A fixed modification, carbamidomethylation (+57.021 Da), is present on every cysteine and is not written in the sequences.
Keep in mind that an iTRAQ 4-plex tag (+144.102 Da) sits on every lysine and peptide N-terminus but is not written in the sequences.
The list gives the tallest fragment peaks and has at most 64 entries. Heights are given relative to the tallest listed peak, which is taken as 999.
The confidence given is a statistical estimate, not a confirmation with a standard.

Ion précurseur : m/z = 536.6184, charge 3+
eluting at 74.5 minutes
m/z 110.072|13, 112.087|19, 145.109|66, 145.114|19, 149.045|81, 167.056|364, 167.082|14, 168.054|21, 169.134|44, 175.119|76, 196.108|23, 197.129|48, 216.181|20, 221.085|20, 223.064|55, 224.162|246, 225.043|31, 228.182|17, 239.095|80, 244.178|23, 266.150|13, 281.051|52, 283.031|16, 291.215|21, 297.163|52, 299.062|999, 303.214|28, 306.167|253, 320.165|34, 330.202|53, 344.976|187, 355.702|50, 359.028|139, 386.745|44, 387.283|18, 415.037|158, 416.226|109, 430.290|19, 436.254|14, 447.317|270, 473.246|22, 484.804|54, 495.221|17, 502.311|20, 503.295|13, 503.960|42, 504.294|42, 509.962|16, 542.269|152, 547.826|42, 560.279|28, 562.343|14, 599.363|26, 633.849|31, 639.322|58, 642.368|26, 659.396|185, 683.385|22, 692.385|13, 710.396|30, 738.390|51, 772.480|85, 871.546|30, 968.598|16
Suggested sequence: VGDGS[Phospho]PVLPDKR (high, 99%)
Mods: phosphorylation on S5; Elemental formula: C61[13C]6H115N18[15N]2O23P; Error: +0.6 ppm; Share of listed intensity explained: 37%; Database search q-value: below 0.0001; From protein: ADP-ribosylation factor-like protein 6-interacting protein 6 (Arl6ip6, Q8BH07); Organism: Mus musculus; Neutral mass: 1606.833 Da; Residues the ladder does not order: G2-D3
Matched peaks: 175.119: y1, 447.317: y2, 224.162: y2^2, 562.343: y3, 659.396: y4, 330.202: y4^2, 772.480: y5, 386.745: y5^2, 871.546: y6, 968.598: y7, 484.804: y7^2, 244.178: b1, 416.226: b3, 473.246: b4, 430.290: y2-NH3, 642.368: y4-NH3, 547.826: y9-H3PO4^2, 633.849: y11-H3PO4^2, 542.269: b5-H3PO4, 639.322: b6-H3PO4, 738.390: b7-H3PO4, 216.181: a1, 503.960: precursor-H3PO4^3, 112.087: imm R-NH3, 145.109: whole tag, 504.294: precursor-H3PO4^3+i

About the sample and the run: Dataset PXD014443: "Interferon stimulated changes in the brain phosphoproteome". Species: Mus musculus. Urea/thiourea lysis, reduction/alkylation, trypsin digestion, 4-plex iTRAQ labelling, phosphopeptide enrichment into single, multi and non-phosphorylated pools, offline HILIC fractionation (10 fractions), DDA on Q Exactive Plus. The sample: material: primary astrocytes; extract: singly phosphorylated peptides; fraction: 2. Cleaved with trypsin.